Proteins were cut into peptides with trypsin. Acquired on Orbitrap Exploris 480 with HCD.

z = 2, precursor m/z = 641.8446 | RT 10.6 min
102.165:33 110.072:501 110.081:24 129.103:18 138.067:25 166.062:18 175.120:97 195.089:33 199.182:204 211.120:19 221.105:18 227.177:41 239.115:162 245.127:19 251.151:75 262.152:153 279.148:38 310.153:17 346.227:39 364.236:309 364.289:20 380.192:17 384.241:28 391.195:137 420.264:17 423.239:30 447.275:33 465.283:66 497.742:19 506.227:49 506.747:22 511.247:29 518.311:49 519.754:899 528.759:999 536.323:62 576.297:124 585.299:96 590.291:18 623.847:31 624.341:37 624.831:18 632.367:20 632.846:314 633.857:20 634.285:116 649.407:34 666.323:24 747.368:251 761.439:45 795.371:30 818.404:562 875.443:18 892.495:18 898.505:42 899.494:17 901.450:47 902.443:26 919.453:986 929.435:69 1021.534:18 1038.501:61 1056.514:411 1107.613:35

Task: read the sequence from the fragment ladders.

The precursor ion at m/z 641.8446 carries charge 2+, so its neutral mass is 1281.675 Da.

y ladder from the C-terminus, baseline water + proton = 19.018:
y1 175.120: +156.102 = R
y2 262.152: +87.032 = S
y3 391.195: +129.043 = E
y4 506.227: +115.032 = D
y5 634.285: +128.058 = Q
y6 747.368: +113.083 = L/I
y7 818.404: +71.036 = A
y8 919.453: +101.049 = T
y9 1056.514: +137.061 = H
Final y -> MH+: 226.17 = perhaps L/I + L/I

b ions read from the N-terminal end; the starting point is a proton (1.007):
b2 227.177: +226.170 = perhaps L/I + L/I
b3 364.236: +137.059 = H
b4 465.283: +101.047 = T
b5 536.323: +71.040 = A
b6 649.407: +113.084 = L/I
b8 892.495: +243.088 = a gap that could be D + Q, or E + N, or G + W
b9 1021.534: +129.039 = E
Between the last b ion and the whole peptide (MH+ - H2O): 243.14 = a gap that could be D + K, or R + S

What the steps support is <gap 226.170>HTALQDESR; they leave the rest open. Any L could be I.

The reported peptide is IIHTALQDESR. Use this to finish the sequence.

The gap of 226.170 is II, calculated 226.168.
Its calculated mass is 1281.668 Da, and the precursor gives 1281.675.

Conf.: 0.99
Fragment matches: 175.120 = y(1); 262.152 = y(2); 391.195 = y(3); 506.227 = y(4); 634.285 = y(5); 747.368 = y(6); 818.404 = y(7); 919.453 = y(8); 1056.514 = y(9); 528.759 = y(9) 2+; 585.299 = y(10) 2+; 227.177 = b(2); 364.236 = b(3); 465.283 = b(4); 536.323 = b(5); 649.407 = b(6); 892.495 = b(8); 1021.534 = b(9); 245.127 = y(2)-NH3; 901.450 = y(8)-H2O; 1038.501 = y(9)-H2O; 519.754 = y(9)-H2O 2+; 576.297 = y(10)-H2O 2+; 346.227 = b(3)-H2O; 447.275 = b(4)-H2O; 518.311 = b(5)-H2O; 199.182 = a(2); 632.846 = precursor-H2O 2+; 211.120 = internal HT-CO; 221.105 = internal HT-H2O; 239.115 = internal HT; 251.151 = internal IH; 310.153 = internal HTA; 423.239 = internal IHTA; 110.072 = H immonium